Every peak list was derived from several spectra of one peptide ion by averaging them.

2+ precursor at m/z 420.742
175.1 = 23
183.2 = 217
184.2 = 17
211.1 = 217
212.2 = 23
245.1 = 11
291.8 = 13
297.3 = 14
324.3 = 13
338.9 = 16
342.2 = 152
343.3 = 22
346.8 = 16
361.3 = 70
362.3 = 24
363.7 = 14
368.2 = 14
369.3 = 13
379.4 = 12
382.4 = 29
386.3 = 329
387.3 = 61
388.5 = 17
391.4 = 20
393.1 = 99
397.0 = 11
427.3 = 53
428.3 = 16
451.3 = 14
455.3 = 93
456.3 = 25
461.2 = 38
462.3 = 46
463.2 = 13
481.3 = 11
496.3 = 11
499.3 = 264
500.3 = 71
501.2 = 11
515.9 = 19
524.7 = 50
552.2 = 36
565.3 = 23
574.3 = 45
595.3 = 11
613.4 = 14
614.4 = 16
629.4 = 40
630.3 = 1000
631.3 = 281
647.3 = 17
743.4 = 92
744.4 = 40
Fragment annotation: 175.1 (y1+), 183.2 (a2+), 211.1 (b2+), 342.2 (b3+), 386.3 (y3+), 387.3 (y3+ 13C), 427.3 (a4+), 455.3 (b4+), 456.3 (b4+ 13C), 499.3 (y4+), 500.3 (y4+ 13C), 552.2 (b5+), 630.3 (y5+), 631.3 (y5+ 13C), 743.4 (y6+), 744.4 (y6+ 13C)
Candidate peptides:
1) PLMLPNR, 99%
Mods: none
Bond coverage: 6 of 6
From protein: NAD(P) transhydrogenase subunit beta (pntB, P0AB67)
Species: Escherichia coli
Order not shown by the fragments: none

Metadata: Species: Escherichia coli. The technique used to fragment the peptides was CID. Fragment m/z values are accurate only to about 0.5.